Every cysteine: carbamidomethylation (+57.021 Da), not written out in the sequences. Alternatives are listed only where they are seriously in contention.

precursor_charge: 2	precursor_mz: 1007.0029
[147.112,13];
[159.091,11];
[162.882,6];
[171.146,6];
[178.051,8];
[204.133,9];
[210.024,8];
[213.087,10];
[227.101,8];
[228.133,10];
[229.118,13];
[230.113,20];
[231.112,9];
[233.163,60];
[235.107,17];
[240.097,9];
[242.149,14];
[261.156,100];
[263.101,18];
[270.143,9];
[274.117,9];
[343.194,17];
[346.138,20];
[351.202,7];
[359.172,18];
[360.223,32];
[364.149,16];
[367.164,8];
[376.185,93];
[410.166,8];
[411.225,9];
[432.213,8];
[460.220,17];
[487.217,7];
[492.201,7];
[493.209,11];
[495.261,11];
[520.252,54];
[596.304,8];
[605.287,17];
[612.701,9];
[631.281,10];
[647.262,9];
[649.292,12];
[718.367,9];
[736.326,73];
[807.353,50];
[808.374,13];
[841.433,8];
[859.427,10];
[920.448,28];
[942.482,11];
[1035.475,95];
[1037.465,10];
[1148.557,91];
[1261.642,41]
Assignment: FLDFTQLIDLASECVGGK
Certainty: high, 99%
Alternatives: none close
Elemental formula: C90H141N21O29S | Theoretical neutral mass: 2011.9925 Da | Mass error: -0.6 ppm | Intensity explained: 74% | Cleavages seen: 13 of 17 | Protein's organism: Mus musculus | Precursor neutral mass: 2011.991 Da | Order not fixed by the main ion series: F1-L2, F4-Q6, V15-G16
Fragment matches: 147.112 [y1], 204.133 [y2], 229.118 [int. LD], 230.113 [int. TQ], 233.163 [a2], 235.107 [int. DF-CO], 242.149 [int. QL], 261.156 [b2], 263.101 [int. DF], 343.194 [y4-NH3], 346.138 [int. DFT-H2O], 360.223 [y4], 364.149 [int. DFT], 376.185 [b3], 520.252 [y5], 631.281 [y6-H2O], 649.292 [y6], 736.326 [y7], 807.353 [y8], 920.448 [y9], 1035.475 [y10], 1148.557 [y11], 1261.642 [y12]

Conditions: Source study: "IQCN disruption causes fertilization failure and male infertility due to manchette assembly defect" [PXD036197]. Sampled organism(s): Mus musculus. The sample: strain: C57BL/6J; material: testis; time: 8 weeks of age; extract: calmodulin immunoprecipitation eluate. Digestion enzyme: trypsin. The data come from Q Exactive HF. These are deconvoluted peaks, so an ion of higher charge, the precursor included, can appear at its 1+ m/z.